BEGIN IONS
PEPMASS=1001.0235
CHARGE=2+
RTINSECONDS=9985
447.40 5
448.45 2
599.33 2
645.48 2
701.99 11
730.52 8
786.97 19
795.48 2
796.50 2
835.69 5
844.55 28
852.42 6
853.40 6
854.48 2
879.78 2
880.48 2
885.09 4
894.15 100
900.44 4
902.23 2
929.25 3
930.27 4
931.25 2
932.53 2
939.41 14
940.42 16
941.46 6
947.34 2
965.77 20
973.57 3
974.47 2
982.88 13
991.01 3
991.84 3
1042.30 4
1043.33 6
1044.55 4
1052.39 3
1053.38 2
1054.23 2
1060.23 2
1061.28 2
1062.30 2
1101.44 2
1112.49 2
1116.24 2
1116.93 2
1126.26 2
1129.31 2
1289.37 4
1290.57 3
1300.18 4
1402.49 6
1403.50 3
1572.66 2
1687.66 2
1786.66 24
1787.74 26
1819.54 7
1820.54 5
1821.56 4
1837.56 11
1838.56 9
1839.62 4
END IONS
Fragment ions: y(6) 599.33, b(7) 900.44, b(9) 1126.26, b(10) 1289.37, b(11) 1402.49, b(13) 1572.66, b(14) 1687.66, b(15) 1786.66, precursor-H2O++ 991.84, b(11) iso1 1403.50, b(15) iso1 1787.74
Peptide: (tmt)-GTPTAENPEYLGLDVPV [90%]
Calculated monoisotopic mass: 2000.0305 Da
Precursor error: +1.0 ppm
From protein: Receptor tyrosine-protein kinase erbB-2 (ERBB2, P04626)
Order taken from the database: G1-N7, P8-E9, G12-L13, P16-V17

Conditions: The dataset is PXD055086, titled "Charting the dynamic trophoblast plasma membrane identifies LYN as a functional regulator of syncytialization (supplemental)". Taxon: Homo sapiens. Sample conditions: extract: streptavidin enrichment of proximity-biotinylated plasma membrane proteins. Digestion was done with trypsin. Mass spectrometer: Orbitrap Fusion Lumos. Fragmentation method: CID. Fragments were measured at unit resolution, so match them within 0.5 m/z.